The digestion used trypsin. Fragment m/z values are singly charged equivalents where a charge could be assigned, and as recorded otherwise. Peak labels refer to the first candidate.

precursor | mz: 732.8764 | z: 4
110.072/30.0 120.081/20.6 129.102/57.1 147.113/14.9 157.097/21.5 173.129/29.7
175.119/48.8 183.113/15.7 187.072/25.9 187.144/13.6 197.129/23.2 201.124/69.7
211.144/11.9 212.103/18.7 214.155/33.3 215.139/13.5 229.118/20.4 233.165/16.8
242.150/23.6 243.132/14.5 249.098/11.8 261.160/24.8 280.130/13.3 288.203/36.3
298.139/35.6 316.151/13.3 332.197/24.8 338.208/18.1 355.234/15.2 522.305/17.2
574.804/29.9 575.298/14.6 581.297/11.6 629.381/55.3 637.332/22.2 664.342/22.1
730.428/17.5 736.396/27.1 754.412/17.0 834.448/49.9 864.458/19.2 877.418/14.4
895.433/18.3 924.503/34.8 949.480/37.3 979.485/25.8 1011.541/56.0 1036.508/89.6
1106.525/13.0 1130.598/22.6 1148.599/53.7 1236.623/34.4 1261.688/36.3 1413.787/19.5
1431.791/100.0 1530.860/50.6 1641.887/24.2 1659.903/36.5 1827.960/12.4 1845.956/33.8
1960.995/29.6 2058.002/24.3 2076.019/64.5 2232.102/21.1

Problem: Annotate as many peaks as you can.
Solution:
immonium H	110.072
internal GV-CO	129.102
internal GV	157.097
y1	175.119
internal EG	187.072
internal EV-CO	201.124
internal PI	211.144
a2	214.155
internal LE-CO	215.139
internal EV	229.118
b2	242.150
internal LE	243.132
y2	288.203
b3-NH3	338.208
b3	355.234
y10²⁺	574.804
b6-NH3	581.297
y5	629.381
y6	730.428
b8-H2O	736.396
b8	754.412
y8	924.503
y9	1011.541
y10-H2O	1130.598
y10	1148.599
y11	1261.688
y13-H2O	1413.787
y13	1431.791
y14	1530.860
y15-H2O	1641.887
y15	1659.903
y17-H2O	1827.960
y17	1845.956
y18	1960.995
y19-H2O	2058.002
y19	2076.019
y21	2232.102

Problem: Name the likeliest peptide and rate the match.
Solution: QLLEGGVGVDDGEEVGLLHSGHTPIMIR
P(correct): 99%